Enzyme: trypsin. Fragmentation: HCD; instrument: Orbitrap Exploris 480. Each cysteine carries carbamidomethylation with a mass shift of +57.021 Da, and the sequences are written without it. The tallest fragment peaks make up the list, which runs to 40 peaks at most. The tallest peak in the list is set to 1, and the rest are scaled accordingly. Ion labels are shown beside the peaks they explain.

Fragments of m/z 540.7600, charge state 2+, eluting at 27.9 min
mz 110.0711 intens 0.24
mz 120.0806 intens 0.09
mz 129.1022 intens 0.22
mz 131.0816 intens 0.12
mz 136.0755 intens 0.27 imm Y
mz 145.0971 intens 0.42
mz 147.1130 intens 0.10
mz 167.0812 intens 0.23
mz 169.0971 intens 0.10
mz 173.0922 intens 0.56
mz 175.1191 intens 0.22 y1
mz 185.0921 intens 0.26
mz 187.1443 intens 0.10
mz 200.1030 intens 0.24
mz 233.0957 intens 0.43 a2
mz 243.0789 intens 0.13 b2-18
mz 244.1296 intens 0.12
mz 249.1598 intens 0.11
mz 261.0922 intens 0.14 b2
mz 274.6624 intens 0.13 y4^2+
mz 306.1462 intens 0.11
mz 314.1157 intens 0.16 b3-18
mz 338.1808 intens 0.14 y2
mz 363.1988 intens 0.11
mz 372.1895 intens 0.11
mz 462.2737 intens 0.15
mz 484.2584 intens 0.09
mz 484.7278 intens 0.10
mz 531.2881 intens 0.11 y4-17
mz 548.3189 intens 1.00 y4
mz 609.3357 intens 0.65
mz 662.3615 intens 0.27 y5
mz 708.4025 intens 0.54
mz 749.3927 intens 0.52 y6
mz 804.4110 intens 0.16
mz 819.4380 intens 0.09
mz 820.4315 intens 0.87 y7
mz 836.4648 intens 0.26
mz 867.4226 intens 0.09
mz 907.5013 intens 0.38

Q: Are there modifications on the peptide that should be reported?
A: No.

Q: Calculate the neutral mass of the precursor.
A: The expression (m/z − 1.00728) × 2 evaluates to 1079.505 Da.

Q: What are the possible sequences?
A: EMASNPLYR - firm

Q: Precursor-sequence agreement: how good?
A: theoretical_mz=540.7608; error=-1.4 ppm.